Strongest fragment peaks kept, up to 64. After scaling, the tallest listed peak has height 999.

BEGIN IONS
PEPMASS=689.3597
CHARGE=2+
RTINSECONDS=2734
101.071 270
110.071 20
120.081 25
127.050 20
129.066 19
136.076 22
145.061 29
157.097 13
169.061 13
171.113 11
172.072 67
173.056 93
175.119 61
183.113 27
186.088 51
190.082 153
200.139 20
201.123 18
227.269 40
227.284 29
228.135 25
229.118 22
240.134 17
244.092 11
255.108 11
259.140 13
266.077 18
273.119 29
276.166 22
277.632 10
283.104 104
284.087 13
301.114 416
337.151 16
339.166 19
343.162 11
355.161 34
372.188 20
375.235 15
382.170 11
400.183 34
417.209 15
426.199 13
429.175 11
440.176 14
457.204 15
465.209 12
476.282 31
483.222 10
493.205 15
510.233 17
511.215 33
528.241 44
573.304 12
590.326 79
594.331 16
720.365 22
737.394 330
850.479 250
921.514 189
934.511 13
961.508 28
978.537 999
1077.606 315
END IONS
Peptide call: DGQVGAIFNTVTR, 0.99
PTMs: none
Monoisotopic mass: 1376.7048 Da
Measured neutral mass: 1376.705 Da
Fragment matches: immonium Q (101.071), immonium F (120.081), internal-GA (129.066), a2 (145.061), internal-VG (157.097), b2 (173.056), y1 (175.119), internal-TV-H2O (183.113), internal-GQ (186.088), internal-QV-CO (200.139), internal-TV (201.123), internal-QV (228.135), y2-NH3 (259.140), a3 (273.119), y2 (276.166), b3-H2O (283.104), b3-NH3 (284.087), b3 (301.114), a4 (372.188), y3 (375.235), b4-H2O (382.170), b4 (400.183), b5-NH3 (440.176), b5 (457.204), y4 (476.282), b6-H2O (510.233), b6-NH3 (511.215), b6 (528.241), y5-NH3 (573.304), y5 (590.326), y11-H2O++ (594.331), y6-NH3 (720.365), y6 (737.394), y7 (850.479), y8 (921.514), y9-NH3 (961.508), y9 (978.537), y10 (1077.606)

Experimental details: Protease used: trypsin. Fragmentation type: HCD.